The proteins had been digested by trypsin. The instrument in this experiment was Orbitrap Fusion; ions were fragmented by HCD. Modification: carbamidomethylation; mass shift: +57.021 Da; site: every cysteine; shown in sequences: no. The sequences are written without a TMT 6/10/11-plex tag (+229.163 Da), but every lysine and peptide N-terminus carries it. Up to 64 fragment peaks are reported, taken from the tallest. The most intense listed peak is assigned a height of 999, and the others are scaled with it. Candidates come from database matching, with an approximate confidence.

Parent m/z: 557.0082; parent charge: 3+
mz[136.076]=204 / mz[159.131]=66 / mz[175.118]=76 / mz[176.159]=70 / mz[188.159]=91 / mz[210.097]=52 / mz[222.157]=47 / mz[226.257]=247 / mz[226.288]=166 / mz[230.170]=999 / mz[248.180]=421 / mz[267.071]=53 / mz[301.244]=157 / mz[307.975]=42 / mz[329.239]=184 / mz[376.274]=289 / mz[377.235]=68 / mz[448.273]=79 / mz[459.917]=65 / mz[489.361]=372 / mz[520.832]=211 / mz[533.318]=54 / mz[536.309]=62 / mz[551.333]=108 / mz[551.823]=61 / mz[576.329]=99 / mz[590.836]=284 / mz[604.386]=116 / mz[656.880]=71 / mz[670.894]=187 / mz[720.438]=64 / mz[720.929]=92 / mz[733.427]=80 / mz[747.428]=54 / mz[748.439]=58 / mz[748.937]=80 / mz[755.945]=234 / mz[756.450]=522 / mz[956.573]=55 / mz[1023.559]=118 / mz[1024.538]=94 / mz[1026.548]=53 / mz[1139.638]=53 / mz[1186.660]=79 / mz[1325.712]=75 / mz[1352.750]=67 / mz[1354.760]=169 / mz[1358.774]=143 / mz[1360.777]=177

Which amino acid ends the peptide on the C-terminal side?
Residue: lysine (K).

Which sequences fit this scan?
VYSKEDLK
ID confidence: 0.98

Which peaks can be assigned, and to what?
376.27: y1
489.36: y2
604.39: y3
733.43: y4
670.89: y7²⁺
329.24: b1
533.32: b5²⁺
590.84: b6²⁺
301.24: a1
551.33: precursor-NH3³⁺
136.08: imm(Y)
230.17: whole tag

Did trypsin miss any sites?
The number of missed sites is 1: after K4.

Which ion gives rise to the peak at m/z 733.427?
At m/z 733.427 the ion is y4, which denotes the last 4 residues (EDLK), charge 1+.

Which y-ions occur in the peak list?
y1, y2, y3, y4 and y7.

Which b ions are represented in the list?
b1, b5 and b6.